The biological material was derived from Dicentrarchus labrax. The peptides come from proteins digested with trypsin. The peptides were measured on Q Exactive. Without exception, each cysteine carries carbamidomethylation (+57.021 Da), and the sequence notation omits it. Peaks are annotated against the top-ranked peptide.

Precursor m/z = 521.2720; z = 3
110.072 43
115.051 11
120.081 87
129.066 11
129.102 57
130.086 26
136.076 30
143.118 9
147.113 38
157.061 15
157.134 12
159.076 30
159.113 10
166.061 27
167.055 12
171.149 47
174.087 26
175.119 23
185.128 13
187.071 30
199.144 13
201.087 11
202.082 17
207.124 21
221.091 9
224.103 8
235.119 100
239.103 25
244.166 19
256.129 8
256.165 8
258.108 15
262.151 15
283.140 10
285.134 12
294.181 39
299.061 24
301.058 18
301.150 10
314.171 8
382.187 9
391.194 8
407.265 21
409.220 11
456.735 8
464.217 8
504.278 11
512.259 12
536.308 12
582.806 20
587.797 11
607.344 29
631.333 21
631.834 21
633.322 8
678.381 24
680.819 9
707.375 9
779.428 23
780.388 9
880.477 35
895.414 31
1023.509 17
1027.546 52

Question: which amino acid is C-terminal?
K, that is, lysine.

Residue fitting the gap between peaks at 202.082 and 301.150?
A difference of 99.068 is observed; it matches valine (V), residue mass 99.068.

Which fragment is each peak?
147.113 [y1 +K] | 294.181 [y2 +F] | 407.265 [y3 +L] | 536.308 [y4 +E] | 607.344 [y5 +A] | 678.381 [y6 +A] | 779.428 [y7 +T] | 880.477 [y8 +T] | 1027.546 [y9 +F] | 582.806 [y10^2 +H] | 631.333 [y11^2 +P] | 202.082 [b2 +NS] | 301.150 [b3 +V] | 129.102 [y1-18] | 130.086 [y1-17] | 283.140 [b3-18] | 174.087 [a2] | 314.171 [AEL internal] | 382.187 [PHF internal] | 110.072 [Imm-H] | 120.081 [Imm-F] | 631.834 [y11^2 isotope]

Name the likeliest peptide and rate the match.
NSVPHFTTAAELFK
Match probability: 0.99
Lower-ranked matches: -

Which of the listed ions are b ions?
b2 and b3.

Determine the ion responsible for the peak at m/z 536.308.
The peak at m/z 536.308 is y4: the last 4 residues (ELFK), charge 1+.

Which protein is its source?
Protein disulfide-isomerase A5 (pdia5, A0A8C4E1I1), residues 447 to 460.